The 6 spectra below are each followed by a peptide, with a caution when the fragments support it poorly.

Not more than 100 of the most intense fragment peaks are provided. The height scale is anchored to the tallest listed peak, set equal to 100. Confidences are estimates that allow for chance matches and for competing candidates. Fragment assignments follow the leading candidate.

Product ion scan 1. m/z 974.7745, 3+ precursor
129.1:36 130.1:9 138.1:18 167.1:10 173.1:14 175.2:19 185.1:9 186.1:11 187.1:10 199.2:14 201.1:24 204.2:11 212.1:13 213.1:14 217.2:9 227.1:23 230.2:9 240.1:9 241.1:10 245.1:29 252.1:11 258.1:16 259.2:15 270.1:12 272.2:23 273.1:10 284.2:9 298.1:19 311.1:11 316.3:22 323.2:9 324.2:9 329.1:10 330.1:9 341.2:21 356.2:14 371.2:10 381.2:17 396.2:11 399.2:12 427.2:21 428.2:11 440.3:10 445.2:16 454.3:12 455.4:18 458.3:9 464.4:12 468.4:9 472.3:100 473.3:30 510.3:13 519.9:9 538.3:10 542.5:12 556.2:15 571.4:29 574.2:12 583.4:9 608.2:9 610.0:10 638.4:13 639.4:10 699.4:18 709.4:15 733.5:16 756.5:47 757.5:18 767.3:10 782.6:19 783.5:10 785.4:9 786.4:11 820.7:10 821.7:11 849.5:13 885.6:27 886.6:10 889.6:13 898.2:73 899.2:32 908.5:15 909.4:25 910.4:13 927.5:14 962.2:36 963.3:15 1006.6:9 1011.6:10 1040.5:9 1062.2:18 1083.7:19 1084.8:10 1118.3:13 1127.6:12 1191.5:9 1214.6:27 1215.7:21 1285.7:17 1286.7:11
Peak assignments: 175.2 y1 +R, 472.3 y4 +PLS, 571.4 y5 +V, 756.5 y7 +GK, 885.6 y8 +E, 245.1 b2 +ED, 445.2 b4 +AE, 574.2 b5 +E, 1127.6 b10, 454.3 y4-H2O, 1214.6 y11-H3PO4, 1285.7 y12-H3PO4, 962.2 y18-H3PO4++, 227.1 b2-H2O, 298.1 b3-H2O, 427.2 b4-H2O, 556.2 b5-H2O, 898.2 y16++ or y17-H3PO4++, 473.3 y4 M+1, 757.5 y7 M+1, 886.6 y8 M+1, 1215.7 y11-H3PO4 M+1, 1286.7 y12-H3PO4 M+1
ID: EDAEEQTVKPGPEEAMS[Phospho]EEGKVPLSR
Confidence in the match: very high
Mass error: +0.5 ppm; Bonds covered: 9 of 25; Observed mass: 2921.302 Da; Stretches of unproven order: E1-D2, A3-E4, Q6-P10, G11-E18, G20-K21, P23-S25

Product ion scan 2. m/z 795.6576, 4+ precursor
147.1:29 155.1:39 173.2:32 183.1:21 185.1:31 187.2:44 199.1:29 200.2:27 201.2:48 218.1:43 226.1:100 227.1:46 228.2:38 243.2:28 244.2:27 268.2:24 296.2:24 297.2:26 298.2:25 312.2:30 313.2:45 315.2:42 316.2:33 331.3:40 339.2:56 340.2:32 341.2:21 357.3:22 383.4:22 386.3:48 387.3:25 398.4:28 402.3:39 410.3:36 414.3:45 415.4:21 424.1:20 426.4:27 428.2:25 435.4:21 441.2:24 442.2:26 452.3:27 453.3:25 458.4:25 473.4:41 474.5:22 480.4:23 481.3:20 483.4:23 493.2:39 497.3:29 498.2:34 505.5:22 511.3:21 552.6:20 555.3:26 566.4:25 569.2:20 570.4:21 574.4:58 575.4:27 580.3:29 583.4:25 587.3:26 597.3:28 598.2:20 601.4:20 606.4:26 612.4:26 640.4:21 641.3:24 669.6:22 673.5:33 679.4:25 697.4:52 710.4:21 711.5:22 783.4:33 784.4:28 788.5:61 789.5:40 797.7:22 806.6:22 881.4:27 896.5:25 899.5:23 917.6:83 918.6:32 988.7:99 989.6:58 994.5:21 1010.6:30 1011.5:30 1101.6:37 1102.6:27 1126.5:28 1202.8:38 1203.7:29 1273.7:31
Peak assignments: 147.1 y1 +K, 218.1 y2 +A, 331.3 y3 +L, 402.3 y4 +A, 473.4 y5 +A, 574.4 y6 +T, 673.5 y7 +V, 788.5 y8 +D, 917.6 y9 +E, 988.7 y10 +A, 1101.6 y11 +L, 1202.8 y12 +T, 1273.7 y13 +A, 806.6 y16++ +PQL, 201.2 b2 +LS, 315.2 b3 +N, 414.3 b4 +V, 899.5 y9-H2O, 183.1 b2-H2O, 297.2 b3-H2O, 570.4 b6-H2O, 173.2 a2, 575.4 y6 M+1, 789.5 y8 M+1, 918.6 y9 M+1, 1102.6 y11 M+1, 1203.7 y12 M+1
ID: LSNVSSSGSINLLES[Phospho]PQLATLAEDVTAALAK
Confidence in the match: moderate
Alternative assignments: LSNVSSS[Phospho]GSINLLESPQLATLAEDVTAALAK - very low; LSNVSS[Phospho]SGSINLLESPQLATLAEDVTAALAK - very low; LSNVSSSGS[Phospho]INLLESPQLATLAEDVTAALAK - very low
The fragments leave the site open.
Observed mass: 3178.601 Da

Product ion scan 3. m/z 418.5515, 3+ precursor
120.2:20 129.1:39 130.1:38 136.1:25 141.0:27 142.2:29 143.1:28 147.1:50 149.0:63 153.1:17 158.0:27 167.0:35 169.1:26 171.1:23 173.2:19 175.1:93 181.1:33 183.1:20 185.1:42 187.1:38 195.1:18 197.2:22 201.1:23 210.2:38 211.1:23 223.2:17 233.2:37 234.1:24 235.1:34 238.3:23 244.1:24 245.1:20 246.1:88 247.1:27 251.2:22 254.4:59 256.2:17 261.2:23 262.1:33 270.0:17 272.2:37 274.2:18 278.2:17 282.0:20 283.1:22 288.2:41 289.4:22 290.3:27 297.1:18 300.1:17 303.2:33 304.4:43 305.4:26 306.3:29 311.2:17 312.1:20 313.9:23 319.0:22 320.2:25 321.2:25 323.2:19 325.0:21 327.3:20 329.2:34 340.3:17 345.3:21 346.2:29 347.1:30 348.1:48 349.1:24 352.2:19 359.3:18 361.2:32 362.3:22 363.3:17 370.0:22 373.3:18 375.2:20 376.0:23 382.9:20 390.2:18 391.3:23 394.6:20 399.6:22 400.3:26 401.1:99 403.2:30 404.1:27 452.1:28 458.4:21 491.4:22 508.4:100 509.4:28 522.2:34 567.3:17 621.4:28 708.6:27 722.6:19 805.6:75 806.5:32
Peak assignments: 175.1 y1 +R, 274.2 y2 +V, 508.4 y4 +PH, 621.4 y5 +L, 708.6 y6 +S, 805.6 y7 +P, 403.2 y7++, 452.1 y8++ +P, 171.1 b2 +LG, 352.2 b3 +T[Phospho], 509.4 y4 M+1, 806.5 y7 M+1
ID: LGT[Phospho]PPSLPHVR
Confidence in the match: very high
Mass error: -0.2 ppm; Bonds covered: 8 of 10; Observed mass: 1252.633 Da; Stretches of unproven order: L1-G2, P8-H9

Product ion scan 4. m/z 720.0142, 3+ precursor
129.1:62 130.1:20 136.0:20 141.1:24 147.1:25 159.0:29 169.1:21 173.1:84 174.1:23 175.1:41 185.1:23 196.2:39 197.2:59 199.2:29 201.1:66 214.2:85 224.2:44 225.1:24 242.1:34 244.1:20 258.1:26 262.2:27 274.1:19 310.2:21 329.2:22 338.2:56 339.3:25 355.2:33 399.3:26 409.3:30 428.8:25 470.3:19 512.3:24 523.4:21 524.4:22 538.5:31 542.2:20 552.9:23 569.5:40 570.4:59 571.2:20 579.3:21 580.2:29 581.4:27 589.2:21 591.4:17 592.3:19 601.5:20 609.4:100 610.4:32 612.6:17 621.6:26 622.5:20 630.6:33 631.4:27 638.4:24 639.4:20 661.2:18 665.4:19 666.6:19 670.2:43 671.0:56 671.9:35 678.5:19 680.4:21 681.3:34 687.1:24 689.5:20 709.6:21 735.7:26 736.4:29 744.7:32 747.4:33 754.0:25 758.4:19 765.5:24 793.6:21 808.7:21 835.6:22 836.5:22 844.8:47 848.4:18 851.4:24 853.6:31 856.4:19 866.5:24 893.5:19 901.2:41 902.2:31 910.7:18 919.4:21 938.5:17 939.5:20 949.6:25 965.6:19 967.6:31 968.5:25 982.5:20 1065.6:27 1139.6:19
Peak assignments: 175.1 y1 +R, 262.2 y2 +S, 399.3 y3 +H, 512.3 y4 +L, 609.4 y5 +P, 242.1 b2 +QL, 355.2 b3 +L, 244.1 y2-H2O, 758.4 y6-H2O, 866.5 y8-H3PO4, 853.6 y16-H3PO4++, 665.4 b6-H2O, 851.4 b8-H2O, 214.2 a2, 765.5 y7-H3PO4 or b7-NH3, 610.4 y5 M+1
ID: QLLAEQVSSHTTSS[Phospho]PLHSR
Confidence in the match: high
Alternative assignments: QLLAEQVSSHTTS[Phospho]SPLHSR - very low
The fragments leave the site open.
Mass error: -0.4 ppm; Bonds covered: 7 of 18; Observed mass: 2157.021 Da; Stretches of unproven order: Q1-L2, A4-S14

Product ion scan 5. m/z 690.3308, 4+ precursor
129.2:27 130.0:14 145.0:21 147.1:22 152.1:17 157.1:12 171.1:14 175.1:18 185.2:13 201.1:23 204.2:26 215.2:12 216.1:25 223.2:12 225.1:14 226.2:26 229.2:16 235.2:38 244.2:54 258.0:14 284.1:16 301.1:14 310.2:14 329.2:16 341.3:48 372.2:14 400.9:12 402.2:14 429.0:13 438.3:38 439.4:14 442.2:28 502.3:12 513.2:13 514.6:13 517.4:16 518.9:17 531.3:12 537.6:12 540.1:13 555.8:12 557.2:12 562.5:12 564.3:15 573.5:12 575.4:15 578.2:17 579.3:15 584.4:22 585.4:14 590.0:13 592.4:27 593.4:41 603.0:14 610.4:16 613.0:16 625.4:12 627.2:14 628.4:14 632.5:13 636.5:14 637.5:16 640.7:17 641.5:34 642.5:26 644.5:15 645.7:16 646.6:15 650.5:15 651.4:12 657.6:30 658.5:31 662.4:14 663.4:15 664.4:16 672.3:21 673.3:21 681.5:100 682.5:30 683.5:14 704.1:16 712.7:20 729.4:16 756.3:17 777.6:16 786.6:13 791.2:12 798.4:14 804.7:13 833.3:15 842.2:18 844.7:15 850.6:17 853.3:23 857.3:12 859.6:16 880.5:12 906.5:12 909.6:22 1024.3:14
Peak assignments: 147.1 y1 +K, 244.2 y2 +P, 372.2 y3 +K, 584.4 y5 +PD, 681.5 y6 +P, 341.3 y6++, 909.6 y8 +PM, 756.3 y13++, 850.6 y15++ +ST, 145.0 b2 +SG, 216.1 b3 +A, 329.2 b4 +I, 442.2 b5 +L, 833.3 b8 +HSS[Phospho], 575.4 b12-H3PO4++, 682.5 y6 M+1
ID: SGAILHSS[Phospho]PESTSHQLHPMPPDKPK
Confidence in the match: moderate
Alternative assignments: SGAILHS[Phospho]SPESTSHQLHPMPPDKPK - very low
The fragments leave the site open.
Observed mass: 2757.294 Da

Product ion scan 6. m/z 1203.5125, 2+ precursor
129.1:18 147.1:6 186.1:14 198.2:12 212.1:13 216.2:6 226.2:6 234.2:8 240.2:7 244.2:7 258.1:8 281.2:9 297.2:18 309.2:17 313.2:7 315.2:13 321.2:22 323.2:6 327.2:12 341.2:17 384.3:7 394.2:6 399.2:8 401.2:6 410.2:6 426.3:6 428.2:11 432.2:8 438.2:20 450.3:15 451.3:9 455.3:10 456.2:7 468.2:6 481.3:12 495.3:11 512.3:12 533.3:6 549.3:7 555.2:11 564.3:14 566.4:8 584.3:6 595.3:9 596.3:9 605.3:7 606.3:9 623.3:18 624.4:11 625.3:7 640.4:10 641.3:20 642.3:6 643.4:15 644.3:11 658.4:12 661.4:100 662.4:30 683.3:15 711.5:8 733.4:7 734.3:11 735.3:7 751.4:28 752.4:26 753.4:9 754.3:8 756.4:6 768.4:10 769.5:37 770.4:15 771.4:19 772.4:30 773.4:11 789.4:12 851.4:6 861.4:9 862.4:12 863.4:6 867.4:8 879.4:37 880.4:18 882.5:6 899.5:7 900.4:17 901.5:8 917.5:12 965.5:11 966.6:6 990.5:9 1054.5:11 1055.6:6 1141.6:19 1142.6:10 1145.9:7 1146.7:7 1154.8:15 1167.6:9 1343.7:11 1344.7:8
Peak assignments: 147.1 y1 +K, 234.2 y2 +S, 321.2 y3 +S, 450.3 y4 +E, 564.3 y5 +N, 661.4 y6 +P, 789.4 y7 +Q, 917.5 y8 +Q, 1054.5 y9 +H, 1141.6 y10 +S, 1343.7 y12 +SD, 186.1 b2 +GK, 315.2 b3 +E, 867.4 b7, 129.1 y1-H2O, 216.2 y2-H2O, 432.2 y4-H2O, 643.4 y6-H2O, 771.4 y7-H2O, 772.4 y7-NH3, 899.5 y8-H2O, 900.4 y8-NH3, 297.2 b3-H2O, 384.3 b4-H3PO4, 512.3 b5-H3PO4, 641.3 b6-H3PO4, 769.5 b7-H3PO4, 965.5 b9-H3PO4, 1167.6 b11-H3PO4, 584.3 b11-H3PO4++, 711.5 a6, 1154.8 parent-H3PO4++, 642.3 b6-H3PO4 M+1, 662.4 y6 M+1, 770.4 b7-H3PO4 M+1, 773.4 y7-NH3 M+1, 901.5 y8-NH3 M+1, 966.6 b9-H3PO4 M+1, 1055.6 y9 M+1, 1142.6 y10 M+1, 1344.7 y12 M+1
ID: GKES[Phospho]QEQPVSDSHQQPNESSK
Confidence in the match: high
Alternative assignments: GKESQEQPVS[Phospho]DSHQQPNESSK - very low
The fragments leave the site open.
Mass error: -1.2 ppm; Bonds covered: 14 of 20; Observed mass: 2405.010 Da; Stretches of unproven order: G1-K2, S4-Q7, P8-V9, S10-D11

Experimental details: Sample species: Mus musculus. Analysis was carried out on Orbitrap Fusion Lumos. Low-resolution MS/MS; allow 0.5 m/z on fragment masses.